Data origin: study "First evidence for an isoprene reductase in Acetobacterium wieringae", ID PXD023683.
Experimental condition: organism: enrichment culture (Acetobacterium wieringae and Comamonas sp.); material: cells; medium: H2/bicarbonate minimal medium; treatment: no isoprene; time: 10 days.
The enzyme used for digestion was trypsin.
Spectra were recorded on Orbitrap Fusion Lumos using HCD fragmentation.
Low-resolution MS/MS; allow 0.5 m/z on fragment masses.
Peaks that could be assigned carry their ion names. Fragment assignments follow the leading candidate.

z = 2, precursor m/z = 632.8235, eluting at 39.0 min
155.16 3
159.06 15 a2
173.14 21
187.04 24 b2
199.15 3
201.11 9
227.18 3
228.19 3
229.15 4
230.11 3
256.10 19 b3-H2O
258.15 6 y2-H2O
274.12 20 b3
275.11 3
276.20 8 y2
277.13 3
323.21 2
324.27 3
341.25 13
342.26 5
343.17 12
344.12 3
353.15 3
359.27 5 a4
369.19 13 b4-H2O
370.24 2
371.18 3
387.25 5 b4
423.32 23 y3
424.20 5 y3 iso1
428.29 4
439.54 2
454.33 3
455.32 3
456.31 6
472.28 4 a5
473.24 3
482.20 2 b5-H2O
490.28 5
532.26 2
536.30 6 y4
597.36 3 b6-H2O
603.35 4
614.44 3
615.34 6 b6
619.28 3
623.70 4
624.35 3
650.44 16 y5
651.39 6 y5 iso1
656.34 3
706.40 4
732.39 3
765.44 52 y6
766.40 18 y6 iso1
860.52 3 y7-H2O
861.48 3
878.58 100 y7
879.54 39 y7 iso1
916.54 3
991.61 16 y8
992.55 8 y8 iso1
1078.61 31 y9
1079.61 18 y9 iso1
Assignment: GESILDNIFEK
Estimated probability: 99%
Could also be: none
Modified residues: none
Chemical formula: C56H89N13O20
Precursor mass error: -1.8 ppm
Explained intensity: 75%
Backbone bonds with an ion: 8 of 10
Precursor neutral mass: 1263.632 Da